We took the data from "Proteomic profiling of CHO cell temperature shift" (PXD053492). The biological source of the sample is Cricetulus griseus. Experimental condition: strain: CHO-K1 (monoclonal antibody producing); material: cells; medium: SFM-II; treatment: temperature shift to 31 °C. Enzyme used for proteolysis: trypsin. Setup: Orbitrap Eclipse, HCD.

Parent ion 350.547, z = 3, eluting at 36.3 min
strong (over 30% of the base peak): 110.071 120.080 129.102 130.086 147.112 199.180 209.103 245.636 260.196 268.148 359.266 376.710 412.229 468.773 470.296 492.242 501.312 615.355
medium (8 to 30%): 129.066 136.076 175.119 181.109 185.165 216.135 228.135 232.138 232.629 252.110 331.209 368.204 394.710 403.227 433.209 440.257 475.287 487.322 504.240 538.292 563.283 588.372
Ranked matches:
#1 ILAHNGLVGR 90%
Share of listed intensity explained: 32% | Backbone bonds with an ion: 8 of 9 | Observed mass: 1048.619 Da | Order not shown by the fragments: G6-L7
Ions assigned:
  175.119 y1
  232.138 y2
  331.209 y3
  501.312 y5
  615.355 y6
  376.710 y7++
  412.229 y8++
  468.773 y9++
  199.180 a2
  110.071 immonium H
Probable co-eluting peptide: SKEFAQVIK [z=3] - y1 147.112, b2 216.135, y2 260.196, y3 359.266, y4 487.322, b4 492.242, b5 563.283